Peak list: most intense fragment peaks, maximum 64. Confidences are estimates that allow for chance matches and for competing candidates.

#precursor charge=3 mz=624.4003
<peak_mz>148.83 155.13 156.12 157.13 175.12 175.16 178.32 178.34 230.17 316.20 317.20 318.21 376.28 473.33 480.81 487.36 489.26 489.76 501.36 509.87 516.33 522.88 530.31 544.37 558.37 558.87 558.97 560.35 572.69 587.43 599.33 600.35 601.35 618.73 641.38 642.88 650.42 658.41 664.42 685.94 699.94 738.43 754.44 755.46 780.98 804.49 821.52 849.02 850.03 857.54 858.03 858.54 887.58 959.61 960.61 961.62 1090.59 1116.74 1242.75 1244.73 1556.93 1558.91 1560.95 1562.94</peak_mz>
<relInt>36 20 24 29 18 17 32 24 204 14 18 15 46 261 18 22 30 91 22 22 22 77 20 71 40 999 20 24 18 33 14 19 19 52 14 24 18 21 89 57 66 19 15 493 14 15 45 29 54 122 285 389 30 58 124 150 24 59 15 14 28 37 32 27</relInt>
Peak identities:
  230.17 tag ion
  376.28 y1
  473.33 y2
  501.36 b3(2+)
  530.31 internal-GK(+229.16)D
  544.37 y3
  558.87 b4(2+)
  587.43 b1
  618.73 prec-NH3(3+)
  641.38 y4-NH3
  642.88 y8(2+)
  658.41 y4
  664.42 b6(2+)
  699.94 b7(2+)
  738.43 y5-NH3
  755.46 y5
  1116.74 b4
Best candidate: (+229.16)-K(+229.16)GK(+229.16)DPNAPK(+229.16) (confidence 99%)
PTMs: a TMT 6/10/11-plex tag on the N-terminus, a TMT 6/10/11-plex tag on K1, a TMT 6/10/11-plex tag on K3 and a TMT 6/10/11-plex tag on K9
Theoretical neutral mass: 1870.1812 Da
Intensity explained: 52%
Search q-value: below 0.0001
Protein: FACT complex subunit SSRP1 (SSRP1, Q08945)
Position in protein: 540-548
Taxon: Homo sapiens
Precursor neutral mass: 1870.179 Da

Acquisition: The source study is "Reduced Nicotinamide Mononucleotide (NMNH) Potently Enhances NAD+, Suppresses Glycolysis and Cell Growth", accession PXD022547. Origin (species): Homo sapiens. Conditions of this sample: material: cultured cells. The proteins underwent trypsin digestion. Run on Orbitrap Fusion Lumos, fragmented with HCD.